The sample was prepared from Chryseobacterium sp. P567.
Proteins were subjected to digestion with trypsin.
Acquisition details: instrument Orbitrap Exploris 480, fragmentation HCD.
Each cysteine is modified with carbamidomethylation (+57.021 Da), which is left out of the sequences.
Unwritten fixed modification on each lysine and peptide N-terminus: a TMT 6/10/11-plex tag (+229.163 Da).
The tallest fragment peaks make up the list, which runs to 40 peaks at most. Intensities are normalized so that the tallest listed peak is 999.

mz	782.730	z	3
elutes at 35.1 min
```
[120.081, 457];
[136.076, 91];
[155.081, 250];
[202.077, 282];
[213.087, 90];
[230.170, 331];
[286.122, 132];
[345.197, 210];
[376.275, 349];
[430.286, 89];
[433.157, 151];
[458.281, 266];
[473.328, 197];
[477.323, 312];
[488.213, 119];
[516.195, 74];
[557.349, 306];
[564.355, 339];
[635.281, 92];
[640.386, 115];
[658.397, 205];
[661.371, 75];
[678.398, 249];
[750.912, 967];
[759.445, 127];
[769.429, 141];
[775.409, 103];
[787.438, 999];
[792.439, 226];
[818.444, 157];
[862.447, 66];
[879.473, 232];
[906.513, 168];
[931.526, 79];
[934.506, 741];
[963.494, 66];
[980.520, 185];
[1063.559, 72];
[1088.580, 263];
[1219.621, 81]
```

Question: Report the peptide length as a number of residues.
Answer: 17 amino acid residues.

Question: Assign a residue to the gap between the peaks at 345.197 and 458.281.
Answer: A gap of 113.084 fits leucine or isoleucine (L/I), residue mass 113.084.

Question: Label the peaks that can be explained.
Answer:
376.28  y1
477.32  y2
564.36  y3
678.40  y4
792.44  y5
879.47  y6
980.52  y7
345.20  b1
458.28  b2
557.35  b3
658.40  b4
787.44  b5
934.51  b6
1088.58  b8
1219.62  b9
661.37  y4-17
775.41  y5-17
862.45  y6-17
963.49  y7-17
1063.56  y8-64
640.39  b4-18
769.43  b5-18
430.29  a2
759.45  a5
906.51  a6
155.08  int(PG)
286.12  int(PGM)
433.16  int(PGMM(ox))
120.08  immonium F
230.17  cleaved tag

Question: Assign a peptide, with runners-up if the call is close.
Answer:
#1 DIVTEFPGMM(ox)TSNNSTK: fairly confident, 95%
#2 DIVTEFPGM(ox)MTSNNSTK: doubtful, 5%

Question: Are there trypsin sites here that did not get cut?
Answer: Zero.

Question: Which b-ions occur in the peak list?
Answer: b1, b2, b3, b4, b5, b6, b8 and b9.

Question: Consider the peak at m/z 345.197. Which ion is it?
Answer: The peak at m/z 345.197 is the ion b1, which here means the first residue (D), charge 1+.